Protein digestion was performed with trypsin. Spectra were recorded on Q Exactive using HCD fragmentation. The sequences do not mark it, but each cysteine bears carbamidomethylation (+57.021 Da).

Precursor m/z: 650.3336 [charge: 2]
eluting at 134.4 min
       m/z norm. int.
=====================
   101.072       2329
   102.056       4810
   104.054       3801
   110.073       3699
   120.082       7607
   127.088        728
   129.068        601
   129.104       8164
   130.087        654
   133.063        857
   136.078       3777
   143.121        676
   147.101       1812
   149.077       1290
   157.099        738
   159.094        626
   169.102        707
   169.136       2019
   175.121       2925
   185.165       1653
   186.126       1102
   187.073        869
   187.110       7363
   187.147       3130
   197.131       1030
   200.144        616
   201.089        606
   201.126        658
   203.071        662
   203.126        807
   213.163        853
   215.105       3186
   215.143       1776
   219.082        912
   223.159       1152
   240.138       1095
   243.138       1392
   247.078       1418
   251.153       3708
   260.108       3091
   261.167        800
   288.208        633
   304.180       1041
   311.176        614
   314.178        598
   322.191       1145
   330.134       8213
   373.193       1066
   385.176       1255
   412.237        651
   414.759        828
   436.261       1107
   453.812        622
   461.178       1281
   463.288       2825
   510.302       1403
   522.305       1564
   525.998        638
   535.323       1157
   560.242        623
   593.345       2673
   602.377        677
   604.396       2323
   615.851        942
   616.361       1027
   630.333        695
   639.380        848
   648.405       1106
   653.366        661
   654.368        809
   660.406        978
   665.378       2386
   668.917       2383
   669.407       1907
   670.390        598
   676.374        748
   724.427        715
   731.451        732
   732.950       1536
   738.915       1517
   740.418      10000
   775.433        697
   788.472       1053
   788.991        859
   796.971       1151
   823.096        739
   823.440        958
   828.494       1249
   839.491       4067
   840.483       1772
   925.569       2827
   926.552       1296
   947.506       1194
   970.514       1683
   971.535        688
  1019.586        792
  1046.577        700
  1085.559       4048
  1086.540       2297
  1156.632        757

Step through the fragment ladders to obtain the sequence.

At charge 2+, a precursor m/z of 650.3336 gives a neutral mass of 1298.653 Da.

Here is the y series, read from the C-terminus and starting from water plus a proton (19.018):
y1 175.121: +156.103 = R
y2 288.208: +113.087 = L/I
y4 522.305: +234.097 = a gap (could be A + Y, or F + S, or H + P, in either order)
y5 593.345: +71.040 = A
y6 740.418: +147.073 = F
y7 839.491: +99.073 = V
y8 970.514: +131.023 = M
y9 1085.559: +115.045 = D
Mass difference, last y ion to MH+: 214.10 = a gap (could be D + V, in either order)

b series read N-terminus first; origin at a proton (1.007):
b2 215.105: +214.098 = a gap (could be D + V, in either order)
b3 330.134: +115.029 = D
b4 461.178: +131.044 = M
b5 560.242: +99.064 = V

These steps get as far as <gap 214.098>DMVFA<gap 234.097>LR, leaving the gaps open. L stands for leucine or isoleucine, which have the same mass.

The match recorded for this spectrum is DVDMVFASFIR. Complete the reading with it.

214.098 Da is DV, whose residues add up to 214.095.
234.097 Da is SF, whose residues add up to 234.100.
The whole peptide comes to 1298.633 Da, against 1298.653 measured.

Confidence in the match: confident
Explained peaks: 740.418 is y6, 330.134 is b3, 120.082 is immonium F, 187.110 is a2, 839.491 is y7, 1085.559 is y9, 104.054 is immonium M, 215.105 is b2, 175.121 is y1, 593.345 is y5, 970.514 is y8, 522.305 is y4, 461.178 is b4, 288.208 is y2, 560.242 is b5